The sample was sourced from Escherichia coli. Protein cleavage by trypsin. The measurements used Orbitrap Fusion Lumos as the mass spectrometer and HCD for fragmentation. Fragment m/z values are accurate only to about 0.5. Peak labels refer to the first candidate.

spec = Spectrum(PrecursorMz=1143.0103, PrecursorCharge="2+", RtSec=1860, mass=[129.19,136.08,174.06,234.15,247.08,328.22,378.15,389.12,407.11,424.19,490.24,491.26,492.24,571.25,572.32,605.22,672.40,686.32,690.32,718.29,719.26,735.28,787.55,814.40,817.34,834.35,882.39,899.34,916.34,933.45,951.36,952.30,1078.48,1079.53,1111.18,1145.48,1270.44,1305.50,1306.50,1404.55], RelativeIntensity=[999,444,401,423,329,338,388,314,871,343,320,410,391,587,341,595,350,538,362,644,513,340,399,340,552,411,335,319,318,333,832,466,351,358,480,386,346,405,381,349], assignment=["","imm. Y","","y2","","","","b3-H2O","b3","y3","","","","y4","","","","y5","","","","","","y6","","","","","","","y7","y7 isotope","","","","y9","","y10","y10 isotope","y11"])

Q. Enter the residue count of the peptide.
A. 18 residues in total.

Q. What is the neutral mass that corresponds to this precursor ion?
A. Neutral mass: 2284.006 Da; formula: (m/z − 1.00728) × 2.

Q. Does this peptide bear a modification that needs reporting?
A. Yes, the peptide bears oxidation on M4, carbamidomethylation on C9 and oxidation to kynurenine on W16.

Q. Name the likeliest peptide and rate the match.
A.
* KYDM[+15.9949]DLVVC[+57.0215]GHHQDFW[+3.9949]SK (0.90)

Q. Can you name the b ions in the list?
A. b3.

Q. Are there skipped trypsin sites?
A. 1, after K1.